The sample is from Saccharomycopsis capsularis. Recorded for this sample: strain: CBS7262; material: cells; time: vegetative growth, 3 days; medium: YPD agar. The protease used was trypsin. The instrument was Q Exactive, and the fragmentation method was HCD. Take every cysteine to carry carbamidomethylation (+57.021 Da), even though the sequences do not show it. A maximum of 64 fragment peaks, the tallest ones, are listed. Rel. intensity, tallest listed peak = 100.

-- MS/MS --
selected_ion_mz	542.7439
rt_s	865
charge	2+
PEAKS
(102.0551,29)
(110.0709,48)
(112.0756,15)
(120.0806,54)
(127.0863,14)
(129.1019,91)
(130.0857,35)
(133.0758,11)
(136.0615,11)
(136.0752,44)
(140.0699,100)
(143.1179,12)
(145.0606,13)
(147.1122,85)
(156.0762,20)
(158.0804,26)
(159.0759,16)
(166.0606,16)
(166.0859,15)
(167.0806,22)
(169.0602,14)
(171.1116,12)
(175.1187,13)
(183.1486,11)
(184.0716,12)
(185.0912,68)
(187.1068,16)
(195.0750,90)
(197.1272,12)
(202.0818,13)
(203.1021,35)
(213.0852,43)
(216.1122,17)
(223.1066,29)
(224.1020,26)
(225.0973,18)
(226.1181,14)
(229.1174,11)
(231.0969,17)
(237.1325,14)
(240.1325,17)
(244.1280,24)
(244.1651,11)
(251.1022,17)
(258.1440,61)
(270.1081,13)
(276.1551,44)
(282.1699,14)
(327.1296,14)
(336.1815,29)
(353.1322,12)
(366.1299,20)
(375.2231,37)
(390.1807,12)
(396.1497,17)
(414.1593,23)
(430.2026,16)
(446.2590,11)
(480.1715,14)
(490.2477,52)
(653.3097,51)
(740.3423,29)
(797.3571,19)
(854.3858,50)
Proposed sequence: ETGGSYDVEK - 99%
Modifications: none
Calculated monoisotopic mass: 1083.4720 Da
Error: +1.1 ppm
Intensity explained: 47%
Cleavages seen: 8 of 9
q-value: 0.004
Protein: aspartyl aminopeptidase (DASC09_029420, A0AAV5QM44)
Precursor neutral mass: 1083.473 Da
Order taken from the database: E1-T2
Ions assigned: 129.1019 (y(1)-H2O); 147.1122 (y(1)); 258.1440 (y(2)-H2O); 490.2477 (y(4)); 653.3097 (y(5)); 854.3858 (y(8)); 276.1551 (y(2)); 136.0752 (imm(Y)); 213.0852 (b(2)-H2O); 375.2231 (y(3)); 203.1021 (a(2)); 130.0857 (y(1)-NH3); 102.0551 (a(1)); 740.3423 (y(6)); 414.1593 (b(5)-H2O); 366.1299 (int(SYD)); 797.3571 (y(7)); 231.0969 (b(2)); 327.1296 (b(4)-H2O); 270.1081 (b(3)-H2O); 202.0818 (int(GGS)); 390.1807 (y(7)-H2O^2); 184.0716 (int(GGS-H2O))